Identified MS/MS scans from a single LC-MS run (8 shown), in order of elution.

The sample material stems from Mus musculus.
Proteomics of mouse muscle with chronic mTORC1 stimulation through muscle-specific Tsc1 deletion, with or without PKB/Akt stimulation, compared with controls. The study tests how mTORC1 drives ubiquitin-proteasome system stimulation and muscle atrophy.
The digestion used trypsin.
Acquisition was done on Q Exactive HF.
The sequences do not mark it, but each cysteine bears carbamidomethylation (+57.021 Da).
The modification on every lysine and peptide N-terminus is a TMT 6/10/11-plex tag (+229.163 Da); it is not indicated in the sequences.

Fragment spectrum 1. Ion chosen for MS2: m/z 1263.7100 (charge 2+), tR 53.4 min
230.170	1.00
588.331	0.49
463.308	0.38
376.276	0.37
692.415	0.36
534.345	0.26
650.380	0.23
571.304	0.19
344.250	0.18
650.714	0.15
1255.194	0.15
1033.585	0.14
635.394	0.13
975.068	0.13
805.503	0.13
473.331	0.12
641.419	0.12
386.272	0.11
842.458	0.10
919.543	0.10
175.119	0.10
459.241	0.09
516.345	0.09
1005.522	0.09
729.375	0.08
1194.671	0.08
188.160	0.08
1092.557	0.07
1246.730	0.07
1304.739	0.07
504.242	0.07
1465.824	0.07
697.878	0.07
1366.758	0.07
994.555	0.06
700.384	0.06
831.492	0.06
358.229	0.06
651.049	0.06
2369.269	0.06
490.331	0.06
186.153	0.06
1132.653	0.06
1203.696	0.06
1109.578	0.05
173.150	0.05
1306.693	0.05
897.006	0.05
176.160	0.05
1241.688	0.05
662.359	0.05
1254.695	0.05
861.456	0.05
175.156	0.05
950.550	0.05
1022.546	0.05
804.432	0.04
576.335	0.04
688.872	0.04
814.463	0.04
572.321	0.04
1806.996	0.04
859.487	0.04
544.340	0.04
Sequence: RSDTGLYSITAVNNLGTASK 99%
Modified residues: only the fixed ones | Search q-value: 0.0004 | From protein: Titin (Ttn, A2ASS6) | Location: 17977-17996 | Measured neutral mass: 2525.405 Da
Labelled peaks:
376.276: y(1) +K
463.308: y(2) +S
534.345: y(3) +A
635.394: y(4) +T
692.415: y(5) +G
805.503: y(6) +L
919.543: y(7) +N
1033.585: y(8) +N
1132.653: y(9) +V
1203.696: y(10) +A
1304.739: y(11) +T
386.272: b(1) +R
588.331: b(3) +SD
859.487: b(6) +TGL
1022.546: b(7) +Y
1109.578: b(8) +S
662.359: b(10)^2+ +IT
697.878: b(11)^2+ +A
804.432: b(13)^2+ +VN
861.456: b(14)^2+ +N
571.304: b(3)-NH3
729.375: b(5)-NH3
842.458: b(6)-NH3
1005.522: b(7)-NH3
1092.557: b(8)-NH3
1306.693: b(10)-NH3
688.872: b(11)-H2O^2+
831.492: a(6)
994.555: a(7)
1254.695: prec-H2O^2+
1255.194: prec-NH3^2+
230.170: intact tag

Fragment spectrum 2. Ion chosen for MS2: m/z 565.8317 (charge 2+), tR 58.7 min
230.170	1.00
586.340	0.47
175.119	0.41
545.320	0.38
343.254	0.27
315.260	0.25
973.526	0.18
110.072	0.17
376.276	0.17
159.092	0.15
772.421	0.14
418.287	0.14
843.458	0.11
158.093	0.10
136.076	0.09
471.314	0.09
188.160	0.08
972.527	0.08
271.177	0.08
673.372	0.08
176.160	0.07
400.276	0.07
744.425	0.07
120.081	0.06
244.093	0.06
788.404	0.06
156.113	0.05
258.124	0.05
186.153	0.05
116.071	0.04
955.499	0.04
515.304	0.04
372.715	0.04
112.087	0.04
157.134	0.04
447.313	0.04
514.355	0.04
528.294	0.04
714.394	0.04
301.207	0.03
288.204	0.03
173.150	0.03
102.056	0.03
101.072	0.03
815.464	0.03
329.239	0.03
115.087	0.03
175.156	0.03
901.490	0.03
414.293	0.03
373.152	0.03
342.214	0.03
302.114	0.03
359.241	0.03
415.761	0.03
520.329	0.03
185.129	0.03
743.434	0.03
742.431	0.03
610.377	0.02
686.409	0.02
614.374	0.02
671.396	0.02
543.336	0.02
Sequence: LQDWALR 99%
Modified residues: only the fixed ones | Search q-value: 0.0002 | From protein: Guanidinoacetate N-methyltransferase (Gamt, O35969) | Location: 99-105 | Measured neutral mass: 1129.649 Da
Labelled peaks:
175.119: y(1) +R
288.204: y(2) +L
359.241: y(3) +A
545.320: y(4) +W
788.404: y(6) +QD
343.254: b(1) +L
471.314: b(2) +Q
586.340: b(3) +D
772.421: b(4) +W
843.458: b(5) +A
158.093: y(1)-NH3
271.177: y(2)-NH3
342.214: y(3)-NH3
528.294: y(4)-NH3
315.260: a(1)
744.425: a(4)
815.464: a(5)
157.134: int(AL-CO)
185.129: int(AL)
244.093: int(QD)
258.124: int(WA)
302.114: int(DW)
373.152: int(DWA)
101.072: immonium Q
112.087: immonium R-NH3
159.092: immonium W
230.170: intact tag

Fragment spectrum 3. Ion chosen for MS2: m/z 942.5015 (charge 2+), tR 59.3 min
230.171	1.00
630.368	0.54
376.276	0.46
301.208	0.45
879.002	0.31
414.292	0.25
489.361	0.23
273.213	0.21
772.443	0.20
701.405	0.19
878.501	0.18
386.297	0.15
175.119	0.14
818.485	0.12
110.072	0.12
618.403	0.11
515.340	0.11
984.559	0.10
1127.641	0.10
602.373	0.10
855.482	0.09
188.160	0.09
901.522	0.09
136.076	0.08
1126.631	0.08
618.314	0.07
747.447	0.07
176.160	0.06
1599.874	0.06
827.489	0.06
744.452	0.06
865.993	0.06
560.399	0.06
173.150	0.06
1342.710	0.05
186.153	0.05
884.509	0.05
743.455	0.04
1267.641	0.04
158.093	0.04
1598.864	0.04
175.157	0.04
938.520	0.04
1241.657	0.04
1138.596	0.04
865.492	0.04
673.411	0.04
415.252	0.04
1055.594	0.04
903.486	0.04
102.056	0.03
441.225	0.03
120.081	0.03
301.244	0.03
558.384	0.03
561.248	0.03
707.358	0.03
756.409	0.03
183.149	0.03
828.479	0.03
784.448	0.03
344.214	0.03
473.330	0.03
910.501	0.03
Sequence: AITDAAM[Oxidation]M[Oxidation]AEELK 99%
Modified residues: oxidation on M7 and oxidation on M8 | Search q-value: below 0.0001 | Measured neutral mass: 1882.988 Da
Labelled peaks:
376.276: y(1) +K
489.361: y(2) +L
618.403: y(3) +E
747.447: y(4) +E
818.485: y(5) +A
301.208: b(1) +A
414.292: b(2) +I
515.340: b(3) +T
630.368: b(4) +D
701.405: b(5) +A
772.443: b(6) +A
901.522: y(6)-CH4SO
855.482: b(7)-CH4SO
273.213: a(1)
386.297: a(2)
602.373: a(4)
673.411: a(5)
744.452: a(6)
910.501: prec-CH4SO^2+
102.056: immonium E
230.171: intact tag

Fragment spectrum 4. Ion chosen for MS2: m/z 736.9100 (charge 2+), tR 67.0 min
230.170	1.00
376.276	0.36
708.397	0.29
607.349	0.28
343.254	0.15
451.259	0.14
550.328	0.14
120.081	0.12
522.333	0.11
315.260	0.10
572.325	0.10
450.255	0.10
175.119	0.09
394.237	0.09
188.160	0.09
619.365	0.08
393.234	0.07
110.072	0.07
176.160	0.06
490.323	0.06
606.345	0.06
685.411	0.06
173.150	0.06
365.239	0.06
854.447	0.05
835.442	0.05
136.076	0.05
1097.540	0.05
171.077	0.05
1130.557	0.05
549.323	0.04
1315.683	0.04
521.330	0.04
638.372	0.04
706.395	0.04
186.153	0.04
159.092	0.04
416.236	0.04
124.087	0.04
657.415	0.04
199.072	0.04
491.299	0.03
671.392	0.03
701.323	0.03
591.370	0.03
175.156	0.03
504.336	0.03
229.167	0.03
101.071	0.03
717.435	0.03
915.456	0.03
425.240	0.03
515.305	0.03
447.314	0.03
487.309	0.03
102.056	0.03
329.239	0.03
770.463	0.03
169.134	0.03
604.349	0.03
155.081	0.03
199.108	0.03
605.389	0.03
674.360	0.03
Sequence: LFESEFDK 99%
Modified residues: only the fixed ones | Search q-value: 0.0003 | From protein: DmX-like protein 1 (Dmxl1, Q6PNC0) | Location: 1728-1735 | Measured neutral mass: 1471.805 Da
Labelled peaks:
376.276: y(1) +K
491.299: y(2) +D
638.372: y(3) +F
854.447: y(5) +SE
1130.557: y(7) +FE
343.254: b(1) +L
490.323: b(2) +F
619.365: b(3) +E
706.395: b(4) +S
835.442: b(5) +E
1097.540: b(7) +FD
315.260: a(1)
591.370: a(3)
102.056: immonium E
120.081: immonium F
230.170: intact tag

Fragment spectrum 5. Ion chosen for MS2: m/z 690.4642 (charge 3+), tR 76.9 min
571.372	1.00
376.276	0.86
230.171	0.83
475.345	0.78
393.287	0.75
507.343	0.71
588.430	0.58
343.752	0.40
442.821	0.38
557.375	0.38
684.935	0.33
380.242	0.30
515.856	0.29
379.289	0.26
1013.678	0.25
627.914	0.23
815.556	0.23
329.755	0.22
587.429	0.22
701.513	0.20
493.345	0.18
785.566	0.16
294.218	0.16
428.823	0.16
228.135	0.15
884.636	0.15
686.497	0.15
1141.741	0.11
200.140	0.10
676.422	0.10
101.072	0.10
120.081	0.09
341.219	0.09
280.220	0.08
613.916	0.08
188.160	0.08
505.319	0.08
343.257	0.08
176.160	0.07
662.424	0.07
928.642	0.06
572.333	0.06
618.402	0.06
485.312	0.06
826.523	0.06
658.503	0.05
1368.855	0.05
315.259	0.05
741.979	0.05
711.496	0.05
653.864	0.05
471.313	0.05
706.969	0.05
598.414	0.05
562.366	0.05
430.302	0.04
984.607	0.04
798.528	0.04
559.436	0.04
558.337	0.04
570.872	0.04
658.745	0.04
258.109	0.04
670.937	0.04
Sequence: KVVVEQLNLLVK 99%
Modified residues: only the fixed ones | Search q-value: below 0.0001 | From protein: Mannose-6-phosphate isomerase (Mpi, Q924M7) | Location: 207-218 | Measured neutral mass: 2068.371 Da
Labelled peaks:
376.276: y(1) +K
475.345: y(2) +V
588.430: y(3) +L
701.513: y(4) +L
815.556: y(5) +N
928.642: y(6) +L
741.979: y(11)^2+
587.429: b(1) +K
294.218: b(1)^2+
686.497: b(2) +V
343.752: b(2)^2+
785.566: b(3) +V
393.287: b(3)^2+
884.636: b(4) +V
442.821: b(4)^2+
1013.678: b(5) +E
507.343: b(5)^2+
1141.741: b(6) +Q
571.372: b(6)^2+
627.914: b(7)^2+ +L
1368.855: b(8) +N
684.935: b(8)^2+
798.528: y(5)-NH3
562.366: b(6)-H2O^2+
676.422: b(8)-NH3^2+
559.436: a(1)
658.503: a(2)
200.140: int(LN-CO)
228.135: int(LN)
258.109: int(EQ)
341.219: int(LNL)
101.072: immonium Q
230.171: intact tag

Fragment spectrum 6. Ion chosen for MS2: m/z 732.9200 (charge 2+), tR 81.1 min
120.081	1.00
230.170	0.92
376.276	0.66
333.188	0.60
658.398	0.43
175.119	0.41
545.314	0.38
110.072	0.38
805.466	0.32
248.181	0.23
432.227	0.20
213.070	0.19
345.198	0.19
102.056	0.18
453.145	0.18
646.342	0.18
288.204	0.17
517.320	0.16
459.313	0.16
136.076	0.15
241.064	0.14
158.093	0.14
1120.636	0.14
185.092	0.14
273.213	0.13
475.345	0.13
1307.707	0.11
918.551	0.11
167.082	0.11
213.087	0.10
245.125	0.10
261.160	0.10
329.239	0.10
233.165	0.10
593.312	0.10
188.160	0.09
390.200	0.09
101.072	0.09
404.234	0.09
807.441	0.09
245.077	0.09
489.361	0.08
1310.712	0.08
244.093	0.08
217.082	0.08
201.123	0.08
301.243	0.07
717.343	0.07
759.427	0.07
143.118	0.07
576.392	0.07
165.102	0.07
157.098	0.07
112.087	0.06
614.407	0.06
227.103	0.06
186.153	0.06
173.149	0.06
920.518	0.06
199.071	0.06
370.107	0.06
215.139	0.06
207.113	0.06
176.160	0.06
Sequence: DSLIFLVDASR 99%
Modified residues: only the fixed ones | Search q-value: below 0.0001 | From protein: X-ray repair cross-complementing protein 6 (Xrcc6, P23475) | Location: 34-44 | Measured neutral mass: 1463.825 Da
Labelled peaks:
175.119: y(1) +R
333.188: y(3) +AS
807.441: y(7)
920.518: y(8) +I
1120.636: y(10) +SL
345.198: b(1) +D
432.227: b(2) +S
545.314: b(3) +L
658.398: b(4) +I
805.466: b(5) +F
918.551: b(6) +L
158.093: y(1)-NH3
245.125: y(2)-NH3
404.234: a(2)
517.320: a(3)
201.123: int(SL)
233.165: int(IF-CO)
261.160: int(IF)
112.087: immonium R-NH3
120.081: immonium F
230.170: intact tag

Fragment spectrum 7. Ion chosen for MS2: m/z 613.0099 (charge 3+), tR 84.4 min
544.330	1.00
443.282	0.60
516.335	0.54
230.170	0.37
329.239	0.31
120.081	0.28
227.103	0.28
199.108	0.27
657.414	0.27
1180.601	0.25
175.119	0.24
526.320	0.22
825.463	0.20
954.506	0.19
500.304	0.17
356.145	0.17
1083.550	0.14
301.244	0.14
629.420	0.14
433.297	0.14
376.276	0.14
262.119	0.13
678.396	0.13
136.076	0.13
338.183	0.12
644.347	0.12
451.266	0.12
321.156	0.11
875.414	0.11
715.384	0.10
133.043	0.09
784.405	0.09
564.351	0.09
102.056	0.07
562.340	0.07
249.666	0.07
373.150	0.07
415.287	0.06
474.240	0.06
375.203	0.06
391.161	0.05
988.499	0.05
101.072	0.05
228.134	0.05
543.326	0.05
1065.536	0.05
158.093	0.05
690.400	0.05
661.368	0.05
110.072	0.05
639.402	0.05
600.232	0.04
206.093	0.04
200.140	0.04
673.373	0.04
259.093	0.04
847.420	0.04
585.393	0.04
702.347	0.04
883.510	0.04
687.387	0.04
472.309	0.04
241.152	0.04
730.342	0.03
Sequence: VNTLPEEFNLLYR 99%
Modified residues: only the fixed ones | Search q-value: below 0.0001 | From protein: Popeye domain-containing protein 2 (Popdc2, Q9ES82) | Location: 101-113 | Measured neutral mass: 1836.008 Da
Labelled peaks:
175.119: y(1) +R
338.183: y(2) +Y
451.266: y(3) +L
564.351: y(4) +L
678.396: y(5) +N
825.463: y(6) +F
954.506: y(7) +E
1083.550: y(8) +E
1180.601: y(9) +P
329.239: b(1) +V
443.282: b(2) +N
544.330: b(3) +T
657.414: b(4) +L
883.510: b(6) +PE
158.093: y(1)-NH3
321.156: y(2)-NH3
661.368: y(5)-NH3
1065.536: y(8)-H2O
526.320: b(3)-H2O
639.402: b(4)-H2O
301.244: a(1)
415.287: a(2)
516.335: a(3)
629.420: a(4)
199.108: int(PE-CO)
200.140: int(NL-CO)
227.103: int(PE)
228.134: int(NL)
259.093: int(EE)
262.119: int(FN)
356.145: int(PEE)
373.150: int(EFN-H2O)
375.203: int(FNL)
391.161: int(EFN)
730.342: int(PEEFNL)
102.056: immonium E
120.081: immonium F
136.076: immonium Y
230.170: intact tag

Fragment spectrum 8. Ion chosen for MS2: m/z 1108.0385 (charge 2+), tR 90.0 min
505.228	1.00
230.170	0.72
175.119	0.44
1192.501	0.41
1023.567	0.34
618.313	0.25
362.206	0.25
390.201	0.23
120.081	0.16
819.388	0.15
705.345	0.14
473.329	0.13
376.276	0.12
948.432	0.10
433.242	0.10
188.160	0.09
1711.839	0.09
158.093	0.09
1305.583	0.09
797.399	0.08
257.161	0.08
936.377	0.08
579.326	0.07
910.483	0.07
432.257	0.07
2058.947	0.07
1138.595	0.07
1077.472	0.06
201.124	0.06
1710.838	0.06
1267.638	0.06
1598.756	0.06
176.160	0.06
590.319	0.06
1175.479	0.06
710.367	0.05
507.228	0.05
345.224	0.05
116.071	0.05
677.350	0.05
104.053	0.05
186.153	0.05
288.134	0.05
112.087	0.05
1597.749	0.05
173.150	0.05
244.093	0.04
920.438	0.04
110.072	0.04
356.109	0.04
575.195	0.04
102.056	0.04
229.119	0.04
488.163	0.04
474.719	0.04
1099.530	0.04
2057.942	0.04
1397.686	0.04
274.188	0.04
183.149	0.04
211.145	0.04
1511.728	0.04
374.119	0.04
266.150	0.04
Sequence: CDLSNEEDILSMFSAVR 99%
Modified residues: only the fixed ones | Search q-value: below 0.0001 | From protein: Dehydrogenase/reductase SDR family member 11 (Dhrs11, Q3U0B3) | Location: 69-85 | Measured neutral mass: 2214.062 Da
Labelled peaks:
175.119: y(1) +R
274.188: y(2) +V
345.224: y(3) +A
432.257: y(4) +S
579.326: y(5) +F
710.367: y(6) +M
797.399: y(7) +S
910.483: y(8) +L
1023.567: y(9) +I
1138.595: y(10) +D
1267.638: y(11) +E
1597.749: y(14) +SNE
1710.838: y(15) +L
390.201: b(1) +C
505.228: b(2) +D
618.313: b(3) +L
705.345: b(4) +S
819.388: b(5) +N
948.432: b(6) +E
1077.472: b(7) +E
1192.501: b(8) +D
1305.583: b(9) +I
158.093: y(1)-NH3
257.161: y(2)-NH3
1175.479: b(8)-NH3
362.206: a(1)
590.319: a(3)
677.350: a(4)
920.438: a(6)
1099.530: prec-NH3^2+
201.124: int(LS)
229.119: int(DL)
244.093: int(NE)
356.109: int(EED-H2O)
374.119: int(EED)
488.163: int(NEED)
102.056: immonium E
104.053: immonium M
112.087: immonium R-NH3
120.081: immonium F
230.170: intact tag
1598.756: y(14) isotope
1711.839: y(15) isotope